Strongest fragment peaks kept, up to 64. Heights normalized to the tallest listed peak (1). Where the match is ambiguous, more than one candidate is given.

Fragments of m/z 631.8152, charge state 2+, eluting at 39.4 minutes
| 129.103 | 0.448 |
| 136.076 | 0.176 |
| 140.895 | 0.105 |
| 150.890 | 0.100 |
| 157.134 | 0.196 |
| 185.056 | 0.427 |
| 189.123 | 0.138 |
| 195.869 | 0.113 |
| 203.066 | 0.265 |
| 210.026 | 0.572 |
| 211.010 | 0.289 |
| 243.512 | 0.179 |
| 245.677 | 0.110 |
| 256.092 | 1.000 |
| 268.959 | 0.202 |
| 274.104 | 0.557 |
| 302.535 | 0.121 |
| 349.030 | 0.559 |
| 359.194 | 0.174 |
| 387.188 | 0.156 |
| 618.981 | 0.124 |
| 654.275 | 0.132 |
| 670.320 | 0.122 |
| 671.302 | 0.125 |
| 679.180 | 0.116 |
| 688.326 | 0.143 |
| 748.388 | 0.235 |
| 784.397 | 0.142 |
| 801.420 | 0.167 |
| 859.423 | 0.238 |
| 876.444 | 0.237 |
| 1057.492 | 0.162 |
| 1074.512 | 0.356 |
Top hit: DSAIQSKTNELG, probability 0.90
Calculated monoisotopic mass: 1261.6150 Da; Cleavages seen: 5 of 11; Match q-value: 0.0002; From protein: Ankyrin-1-like isoform X1 (LOC113497879, A0A7E5VYS0); Position in protein: 2302-2313; Residues the ladder does not order: D1-S2, S6-E10, L11-G12
Matched peaks:
256.09 → b3-H2O
274.10 → b3
185.06 → b2-H2O
1074.51 → b10
203.07 → b2
859.42 → y8-NH3
876.44 → y8
748.39 → y7
359.19 → a4
387.19 → b4
189.12 → y2

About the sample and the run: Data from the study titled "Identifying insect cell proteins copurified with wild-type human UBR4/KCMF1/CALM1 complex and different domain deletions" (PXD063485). Taxon: Trichoplusia ni. Complexes overexpressed in High Five cells, purified by HisTrap and size-exclusion chromatography; in-solution urea denaturation, DTT/IAA, digestion with trypsin, LysC or AspN (semi-specific N-terminal search); Orbitrap Exploris 480. Recorded for this sample: strain: High Five cells; material: purified recombinant human UBR4/KCMF1/CALM1 complex with copurified insect proteins; extract: HisTrap affinity and size-exclusion purification. Digestion protease: Asp-N. Fragment spectra were generated by HCD and measured on Orbitrap Exploris 480.